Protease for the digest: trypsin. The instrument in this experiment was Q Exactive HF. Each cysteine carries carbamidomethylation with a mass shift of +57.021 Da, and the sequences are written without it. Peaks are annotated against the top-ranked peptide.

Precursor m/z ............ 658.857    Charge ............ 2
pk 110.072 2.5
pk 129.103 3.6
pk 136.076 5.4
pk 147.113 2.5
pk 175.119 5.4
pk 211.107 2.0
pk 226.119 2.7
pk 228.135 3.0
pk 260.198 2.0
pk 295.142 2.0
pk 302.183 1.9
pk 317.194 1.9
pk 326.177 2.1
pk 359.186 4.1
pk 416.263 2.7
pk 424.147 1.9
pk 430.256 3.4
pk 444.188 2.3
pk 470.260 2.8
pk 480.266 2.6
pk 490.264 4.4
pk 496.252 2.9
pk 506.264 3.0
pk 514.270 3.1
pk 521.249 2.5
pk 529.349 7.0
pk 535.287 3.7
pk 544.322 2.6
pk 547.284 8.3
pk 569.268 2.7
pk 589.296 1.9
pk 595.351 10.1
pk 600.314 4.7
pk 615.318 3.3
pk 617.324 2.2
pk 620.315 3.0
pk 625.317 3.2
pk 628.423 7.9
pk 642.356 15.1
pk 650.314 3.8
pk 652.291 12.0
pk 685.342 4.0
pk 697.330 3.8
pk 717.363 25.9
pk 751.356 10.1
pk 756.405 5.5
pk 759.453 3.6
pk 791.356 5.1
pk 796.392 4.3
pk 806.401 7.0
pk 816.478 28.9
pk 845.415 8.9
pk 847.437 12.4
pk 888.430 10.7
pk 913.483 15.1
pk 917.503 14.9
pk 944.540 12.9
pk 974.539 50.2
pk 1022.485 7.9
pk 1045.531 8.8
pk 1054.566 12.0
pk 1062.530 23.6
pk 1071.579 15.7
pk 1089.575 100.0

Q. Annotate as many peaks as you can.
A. 1089.575 -> y11 | 974.539 -> y10 | 816.478 -> y8 | 529.349 -> y5 | 175.119 -> y1 | 600.314 -> y12-H2O++ | 759.453 -> y7 | 228.135 -> b2 | 416.263 -> y4 | 211.107 -> b2-NH3 | 317.194 -> y3

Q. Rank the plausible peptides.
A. VQDGTGMVIVAAR [99%]

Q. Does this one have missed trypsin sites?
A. No site was missed.

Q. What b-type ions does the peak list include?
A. b2.

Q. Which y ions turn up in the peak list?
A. y1, y3, y4, y5, y7, y8, y10 and y11.